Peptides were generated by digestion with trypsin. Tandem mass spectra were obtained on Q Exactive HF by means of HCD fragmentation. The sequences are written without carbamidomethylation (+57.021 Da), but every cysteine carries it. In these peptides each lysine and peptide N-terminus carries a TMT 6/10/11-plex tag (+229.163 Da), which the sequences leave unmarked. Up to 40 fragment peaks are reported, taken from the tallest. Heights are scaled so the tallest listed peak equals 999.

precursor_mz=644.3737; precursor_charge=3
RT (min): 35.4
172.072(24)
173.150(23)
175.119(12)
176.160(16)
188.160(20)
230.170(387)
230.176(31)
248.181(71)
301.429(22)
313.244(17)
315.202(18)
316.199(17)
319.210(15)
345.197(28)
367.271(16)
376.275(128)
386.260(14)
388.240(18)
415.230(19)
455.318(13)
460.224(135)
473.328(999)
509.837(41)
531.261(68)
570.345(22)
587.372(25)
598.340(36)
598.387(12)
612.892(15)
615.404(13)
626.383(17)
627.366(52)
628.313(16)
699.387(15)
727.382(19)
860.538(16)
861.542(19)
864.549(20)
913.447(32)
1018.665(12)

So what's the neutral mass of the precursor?
Applying (m/z − 1.00728) × 3 yields 1930.099 Da.

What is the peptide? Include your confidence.
* DDAPVADGVEKK | 99%

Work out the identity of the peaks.
376.275 = y1 | 367.271 = y2++ | 1018.665 = y5 | 509.837 = y5++ | 345.197 = b1 | 460.224 = b2 | 531.261 = b3 | 628.313 = b4 | 727.382 = b5 | 913.447 = b7 | 699.387 = a5 | 230.170 = whole tag

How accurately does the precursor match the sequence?
The calculated m/z comes out at 644.3733, for an error of +0.7 ppm.

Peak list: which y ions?
y1, y2 and y5.

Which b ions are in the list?
b1, b2, b3, b4, b5 and b7.